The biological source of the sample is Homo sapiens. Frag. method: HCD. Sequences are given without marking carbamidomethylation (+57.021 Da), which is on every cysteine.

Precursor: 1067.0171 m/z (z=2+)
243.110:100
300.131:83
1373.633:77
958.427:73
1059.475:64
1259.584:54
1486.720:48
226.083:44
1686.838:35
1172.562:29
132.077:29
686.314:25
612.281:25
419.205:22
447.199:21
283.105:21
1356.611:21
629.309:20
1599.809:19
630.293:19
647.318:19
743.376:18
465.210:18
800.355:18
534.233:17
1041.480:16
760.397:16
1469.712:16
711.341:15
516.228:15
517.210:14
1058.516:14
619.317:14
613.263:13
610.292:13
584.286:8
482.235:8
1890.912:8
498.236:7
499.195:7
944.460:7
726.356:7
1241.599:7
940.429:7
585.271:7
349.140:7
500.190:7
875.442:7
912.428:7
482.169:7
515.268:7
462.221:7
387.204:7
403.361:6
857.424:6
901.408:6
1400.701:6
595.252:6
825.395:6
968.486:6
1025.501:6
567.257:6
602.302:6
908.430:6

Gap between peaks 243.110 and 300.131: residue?
A gap of 57.021 fits glycine (G), residue mass 57.021.

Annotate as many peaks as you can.
349.14 [y4], 462.22 [y5 +I], 686.31 [y7 +HS], 800.36 [y8 +N], 901.41 [y9 +T], 958.43 [y10 +G], 1059.48 [y11 +T], 1172.56 [y12 +L], 1259.58 [y13 +S], 630.29 [y13²⁺], 1373.63 [y14 +N], 1486.72 [y15 +L], 1599.81 [y16 +L], 1686.84 [y17 +S], 1890.91 [y19 +GF], 243.11 [b2 +NQ], 300.13 [b3 +G], 447.20 [b4 +F], 534.23 [b5 +S], 647.32 [b6 +L], 760.40 [b7 +L], 940.43 [y10-H2O], 1356.61 [y14-NH3], 1469.71 [y15-NH3], 226.08 [b2-NH3], 283.11 [b3-NH3], 516.23 [b5-H2O], 517.21 [b5-NH3], 629.31 [b6-H2O], 743.38 [b7-NH3], 857.42 [b8-NH3], 944.46 [b9-NH3], 419.21 [a4], 1058.52 [prec-NH3²⁺]

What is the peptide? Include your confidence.
* NQGFSLLNSLTGTNHSIGSAD (99%)

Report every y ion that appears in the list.
y4, y5, y7, y8, y9, y10, y11, y12, y13, y14, y15, y16, y17 and y19.

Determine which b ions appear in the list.
b2, b3, b4, b5, b6 and b7.